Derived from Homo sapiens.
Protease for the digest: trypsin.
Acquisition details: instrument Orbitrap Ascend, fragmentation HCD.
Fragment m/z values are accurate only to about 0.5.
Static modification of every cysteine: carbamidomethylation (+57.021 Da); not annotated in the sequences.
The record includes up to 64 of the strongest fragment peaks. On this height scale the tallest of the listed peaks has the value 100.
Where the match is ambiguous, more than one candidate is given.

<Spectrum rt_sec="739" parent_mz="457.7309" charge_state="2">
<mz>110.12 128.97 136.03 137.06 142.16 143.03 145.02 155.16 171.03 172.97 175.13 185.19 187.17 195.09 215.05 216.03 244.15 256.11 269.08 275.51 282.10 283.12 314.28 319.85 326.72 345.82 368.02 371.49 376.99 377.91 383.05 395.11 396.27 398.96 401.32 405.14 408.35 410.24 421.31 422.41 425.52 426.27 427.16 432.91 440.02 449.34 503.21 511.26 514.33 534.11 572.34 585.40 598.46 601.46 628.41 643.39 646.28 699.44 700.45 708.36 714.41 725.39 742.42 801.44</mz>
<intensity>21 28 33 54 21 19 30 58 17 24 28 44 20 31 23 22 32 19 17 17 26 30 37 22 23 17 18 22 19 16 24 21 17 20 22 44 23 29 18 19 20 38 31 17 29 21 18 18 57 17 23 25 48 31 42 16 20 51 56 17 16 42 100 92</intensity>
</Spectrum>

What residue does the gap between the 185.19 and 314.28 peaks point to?
The separation is 129.09, consistent with glutamate (E) at residue mass 129.04.

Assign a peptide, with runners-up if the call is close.
ATNNSLER(+10.01) [confident, 99%]

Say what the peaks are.
185.19 → y1
314.28 → y2
514.33 → y4
628.41 → y5
742.42 → y6
422.41 → y7(2+)
401.32 → b4
601.46 → b6
410.24 → y3-NH3
155.16 → b2-H2O
269.08 → b3-H2O